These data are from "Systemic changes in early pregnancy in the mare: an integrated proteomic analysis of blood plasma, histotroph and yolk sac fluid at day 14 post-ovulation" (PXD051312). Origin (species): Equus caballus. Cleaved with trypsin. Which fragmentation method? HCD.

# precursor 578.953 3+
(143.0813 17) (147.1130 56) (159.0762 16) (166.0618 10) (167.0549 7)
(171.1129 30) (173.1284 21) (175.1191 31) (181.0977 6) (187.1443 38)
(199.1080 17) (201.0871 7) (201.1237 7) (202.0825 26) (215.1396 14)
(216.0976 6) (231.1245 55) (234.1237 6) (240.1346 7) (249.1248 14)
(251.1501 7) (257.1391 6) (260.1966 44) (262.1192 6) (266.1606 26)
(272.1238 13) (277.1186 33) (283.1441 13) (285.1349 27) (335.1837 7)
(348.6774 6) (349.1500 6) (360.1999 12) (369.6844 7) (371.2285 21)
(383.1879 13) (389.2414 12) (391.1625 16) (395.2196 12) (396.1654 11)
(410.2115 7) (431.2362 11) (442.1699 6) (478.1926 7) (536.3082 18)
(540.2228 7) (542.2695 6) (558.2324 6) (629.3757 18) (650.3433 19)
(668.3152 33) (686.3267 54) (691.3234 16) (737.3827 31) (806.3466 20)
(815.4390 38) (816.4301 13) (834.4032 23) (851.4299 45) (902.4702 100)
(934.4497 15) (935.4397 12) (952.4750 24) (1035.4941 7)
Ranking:
1) KHFEGSPTNSNFELK (secure, 99%)
Elemental formula: C77H115N21O25 | Monoisotopic mass: 1733.8373 Da | Intensity explained: 39% | Cleavages seen: 11 of 14 | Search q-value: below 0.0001
Identified fragments: 147.1130 y1 | 260.1966 y2 | 266.1606 b2 | 349.1500 internal SNF | 371.2285 y3-H2O | 383.1879 b7-H2O(2+) | 389.2414 y3 | 391.1625 internal NFE | 395.2196 b3-H2O | 478.1926 internal SNFE | 536.3082 y4 | 542.2695 b4 | 650.3433 y5 | 668.3152 b6-H2O | 686.3267 b6 | 737.3827 y6 | 834.4032 y7-NH3 | 851.4299 y7 | 935.4397 y8-NH3 | 952.4750 y8